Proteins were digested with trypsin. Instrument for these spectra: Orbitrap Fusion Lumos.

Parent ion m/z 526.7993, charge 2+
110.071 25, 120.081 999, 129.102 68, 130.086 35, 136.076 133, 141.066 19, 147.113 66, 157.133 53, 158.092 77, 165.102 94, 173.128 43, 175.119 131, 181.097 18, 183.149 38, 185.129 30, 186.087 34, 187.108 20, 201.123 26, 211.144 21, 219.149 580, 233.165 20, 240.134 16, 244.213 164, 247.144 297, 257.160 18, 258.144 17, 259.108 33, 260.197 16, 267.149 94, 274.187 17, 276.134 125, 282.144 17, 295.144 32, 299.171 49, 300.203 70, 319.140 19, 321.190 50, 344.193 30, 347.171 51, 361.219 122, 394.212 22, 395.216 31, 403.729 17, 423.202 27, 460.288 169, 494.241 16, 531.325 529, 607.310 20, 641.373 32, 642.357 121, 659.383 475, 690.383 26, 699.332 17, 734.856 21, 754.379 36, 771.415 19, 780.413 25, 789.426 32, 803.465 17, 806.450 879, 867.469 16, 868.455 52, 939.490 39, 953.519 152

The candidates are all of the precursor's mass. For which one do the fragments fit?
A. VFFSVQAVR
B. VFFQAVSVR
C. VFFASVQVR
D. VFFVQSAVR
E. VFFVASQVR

Answer B: VFFQAVSVR. The number of matched b and y ions is 8 for A, 11 for B, 8 for C, 8 for D and 8 for E.

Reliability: confident
Interpreted peaks: immonium F 120.081 | y1-NH3+ 158.092 | y1+ 175.119 | internal-VS 187.108 | a2+ 219.149 | internal-AVS-H2O 240.134 | b2+ 247.144 | y2-NH3+ 257.160 | internal-AVS 258.144 | internal-FF-CO 267.149 | y2+ 274.187 | internal-FQ 276.134 | internal-FF 295.144 | y6-H2O++ 321.190 | y3-NH3+ 344.193 | internal-FQA 347.171 | y3+ 361.219 | b3+ 394.212 | y7-NH3++ 395.216 | y7++ 403.729 | internal-FFQ 423.202 | y4+ 460.288 | internal-FFQA 494.241 | y5+ 531.325 | y6-H2O+ 641.373 | y6-NH3+ 642.357 | y6+ 659.383 | y7-NH3+ 789.426 | y7+ 806.450 | y8+ 953.519
Another precursor seems to contribute: NALFDVM[Oxidation]VK [z=2] - y1+ 147.113 | b2+ 186.087 | b3+ 299.171 | y5+ 607.310 | y6+ 754.379 | y7+ 867.469